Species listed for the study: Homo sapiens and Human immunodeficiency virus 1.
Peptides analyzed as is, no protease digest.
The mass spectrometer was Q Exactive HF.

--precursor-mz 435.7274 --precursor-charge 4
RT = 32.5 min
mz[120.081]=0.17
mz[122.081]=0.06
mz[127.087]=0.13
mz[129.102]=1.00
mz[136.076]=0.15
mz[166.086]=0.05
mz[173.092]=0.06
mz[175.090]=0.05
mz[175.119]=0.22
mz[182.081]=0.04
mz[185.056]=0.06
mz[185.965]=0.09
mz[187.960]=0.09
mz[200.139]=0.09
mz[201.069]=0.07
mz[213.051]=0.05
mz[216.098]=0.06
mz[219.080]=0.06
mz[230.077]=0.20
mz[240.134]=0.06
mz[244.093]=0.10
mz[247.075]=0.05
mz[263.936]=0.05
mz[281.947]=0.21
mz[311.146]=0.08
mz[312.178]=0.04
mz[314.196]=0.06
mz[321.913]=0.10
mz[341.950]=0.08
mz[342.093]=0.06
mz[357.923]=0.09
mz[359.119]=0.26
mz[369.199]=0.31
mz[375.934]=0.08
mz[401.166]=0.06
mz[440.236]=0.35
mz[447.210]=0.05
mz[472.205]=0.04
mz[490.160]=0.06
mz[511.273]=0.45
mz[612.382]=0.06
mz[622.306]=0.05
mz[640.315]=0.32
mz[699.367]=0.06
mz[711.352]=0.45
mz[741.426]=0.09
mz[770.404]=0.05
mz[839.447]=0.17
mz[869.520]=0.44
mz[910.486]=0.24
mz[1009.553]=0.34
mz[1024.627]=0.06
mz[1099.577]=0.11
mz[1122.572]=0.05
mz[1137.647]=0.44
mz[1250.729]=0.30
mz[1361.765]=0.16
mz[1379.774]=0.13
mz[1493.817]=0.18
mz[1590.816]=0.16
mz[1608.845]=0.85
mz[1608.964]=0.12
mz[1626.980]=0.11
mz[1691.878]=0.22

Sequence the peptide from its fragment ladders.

Precursor at m/z 435.7274 and 4+, hence neutral mass 1738.880 Da.

Reading the y ions from the C-terminus, with water plus a proton (19.018) as the start:
y1 175.119: +156.101 = R
y2 312.178: +137.059 = H
y3 369.199: +57.021 = G
y4 440.236: +71.037 = A
y5 511.273: +71.037 = A
y6 640.315: +129.042 = E
y7 711.352: +71.037 = A
y8 839.447: +128.095 = K
y9 910.486: +71.039 = A
y10 1009.553: +99.067 = V
y11 1137.647: +128.094 = K
y12 1250.729: +113.082 = L/I
y13 1379.774: +129.045 = E
y14 1493.817: +114.043 = N
y15 1608.845: +115.028 = D
Step from the last y ion to MH+: 131.04 = M

b ions in order from the N-terminus, measured from a proton (1.007):
b2 247.075: +246.068 = a gap that fits D + M (order open)
b4 490.160: +243.085 = a gap that fits D + Q, or E + N, or G + W (order open)

The matched sequence, MDNEIKVAKAEAAGHR, has a theoretical mass of 1738.878 Da. The mass differences alone cannot distinguish L from I.

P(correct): 99%
Peak annotations:
mz,ion
175.119,y1
200.139,internal-AK
216.098,internal-NE-28
219.080,a2
230.077,internal-DN
244.093,internal-NE
247.075,b2
312.178,y2
359.119,internal-DNE
369.199,y3
440.236,y4
472.205,internal-DNEI
490.160,b4
511.273,y5
622.306,y6-18
640.315,y6
711.352,y7
839.447,y8
910.486,y9
1009.553,y10
1137.647,y11
1250.729,y12
1361.765,y13-18
1379.774,y13
1493.817,y14
1608.845,y15